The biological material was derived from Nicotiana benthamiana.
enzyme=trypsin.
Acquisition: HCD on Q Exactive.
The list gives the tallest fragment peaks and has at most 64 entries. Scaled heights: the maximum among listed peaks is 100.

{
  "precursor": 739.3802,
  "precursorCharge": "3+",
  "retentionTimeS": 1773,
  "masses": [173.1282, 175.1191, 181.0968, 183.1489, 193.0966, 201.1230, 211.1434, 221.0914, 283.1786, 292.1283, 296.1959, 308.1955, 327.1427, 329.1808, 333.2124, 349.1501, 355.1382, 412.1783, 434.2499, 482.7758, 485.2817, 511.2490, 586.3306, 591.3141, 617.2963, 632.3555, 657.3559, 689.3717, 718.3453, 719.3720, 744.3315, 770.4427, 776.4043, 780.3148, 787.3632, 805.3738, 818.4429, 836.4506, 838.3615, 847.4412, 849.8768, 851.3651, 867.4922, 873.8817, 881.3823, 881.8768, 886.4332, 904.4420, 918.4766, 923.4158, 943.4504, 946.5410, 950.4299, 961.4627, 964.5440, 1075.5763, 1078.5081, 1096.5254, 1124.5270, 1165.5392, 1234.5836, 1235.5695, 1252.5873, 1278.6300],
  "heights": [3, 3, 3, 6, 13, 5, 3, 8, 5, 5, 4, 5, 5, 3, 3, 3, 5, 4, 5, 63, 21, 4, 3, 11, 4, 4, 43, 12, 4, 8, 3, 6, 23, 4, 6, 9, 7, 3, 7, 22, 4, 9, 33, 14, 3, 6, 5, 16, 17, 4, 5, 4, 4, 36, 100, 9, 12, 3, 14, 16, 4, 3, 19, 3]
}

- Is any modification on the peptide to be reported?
  Nope.

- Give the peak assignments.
  183.1489 PL-CO internal | 193.0966 GY-CO internal | 211.1434 PL internal | 221.0914 GY internal | 292.1283 YQ internal | 308.1955 PPL internal | 329.1808 y6²⁺ | 349.1501 GYQ internal | 434.2499 y8²⁺ | 482.7758 y9²⁺ | 511.2490 PADQV internal | 591.3141 PPLPAD internal | 617.2963 b5 | 657.3559 y6 | 718.3453 b6 | 770.4427 y7 | 787.3632 b7-H2O | 805.3738 b7 | 867.4922 y8 | 886.4332 b8-H2O | 904.4420 b8 | 943.4504 b9-H2O | 946.5410 y9-H2O | 961.4627 b9 | 964.5440 y9 | 1075.5763 y10-NH3 | 1096.5254 a10 | 1124.5270 b10 | 1234.5836 b11-H2O | 1235.5695 b11-NH3 | 1252.5873 b11

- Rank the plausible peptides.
  KELDMTSVGYQPPLPADQVK
Posterior probability: 99%
Lower-ranked matches: none close